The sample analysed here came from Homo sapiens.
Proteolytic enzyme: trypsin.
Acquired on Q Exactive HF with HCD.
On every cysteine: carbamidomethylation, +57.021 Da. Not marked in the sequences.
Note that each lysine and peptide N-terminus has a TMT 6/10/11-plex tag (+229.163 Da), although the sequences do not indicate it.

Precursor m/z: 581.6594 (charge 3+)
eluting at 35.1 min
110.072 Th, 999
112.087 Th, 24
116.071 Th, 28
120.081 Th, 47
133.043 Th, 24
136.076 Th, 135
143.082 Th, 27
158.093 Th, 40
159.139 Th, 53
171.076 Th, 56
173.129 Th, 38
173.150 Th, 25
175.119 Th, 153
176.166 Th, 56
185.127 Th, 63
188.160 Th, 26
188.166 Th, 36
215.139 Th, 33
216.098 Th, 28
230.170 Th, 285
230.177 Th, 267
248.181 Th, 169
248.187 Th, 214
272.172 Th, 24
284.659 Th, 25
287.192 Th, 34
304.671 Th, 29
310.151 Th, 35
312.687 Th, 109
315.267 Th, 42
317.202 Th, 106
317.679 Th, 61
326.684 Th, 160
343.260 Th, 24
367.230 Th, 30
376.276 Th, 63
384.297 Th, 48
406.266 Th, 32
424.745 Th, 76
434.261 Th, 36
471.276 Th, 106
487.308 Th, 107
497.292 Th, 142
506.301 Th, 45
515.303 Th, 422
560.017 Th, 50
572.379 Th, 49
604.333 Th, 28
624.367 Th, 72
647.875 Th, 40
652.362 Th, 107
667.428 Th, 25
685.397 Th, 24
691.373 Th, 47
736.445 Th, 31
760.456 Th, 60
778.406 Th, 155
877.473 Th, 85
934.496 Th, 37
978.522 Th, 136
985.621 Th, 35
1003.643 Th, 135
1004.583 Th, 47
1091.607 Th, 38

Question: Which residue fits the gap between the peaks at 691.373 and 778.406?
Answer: The two peaks differ by 87.033; this matches serine (S), residue mass 87.032.

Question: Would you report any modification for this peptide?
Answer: No.

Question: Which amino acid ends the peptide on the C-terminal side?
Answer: Arginine, R.

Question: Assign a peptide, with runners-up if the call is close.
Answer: SPTHLTVSSTNTLR (prob. 0.99)

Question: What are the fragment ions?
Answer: 175.119 = y1; 691.373 = y6; 778.406 = y7; 877.473 = y8; 978.522 = y9; 1091.607 = y10; 317.202 = b1; 515.303 = b3; 652.362 = b4; 326.684 = b4 2+; 158.093 = y1-NH3; 497.292 = b3-H2O; 317.679 = b4-H2O 2+; 424.745 = b6-H2O 2+; 487.308 = a3; 624.367 = a4; 215.139 = int(LT); 216.098 = int(TN); 110.072 = immonium H; 112.087 = immonium R-NH3; 230.170 = whole tag

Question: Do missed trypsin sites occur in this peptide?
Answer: None were missed.

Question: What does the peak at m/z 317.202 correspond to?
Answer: At m/z 317.202 the ion is b1, which denotes the first residue (S), charge 1+.

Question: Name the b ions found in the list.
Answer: b1, b3 and b4.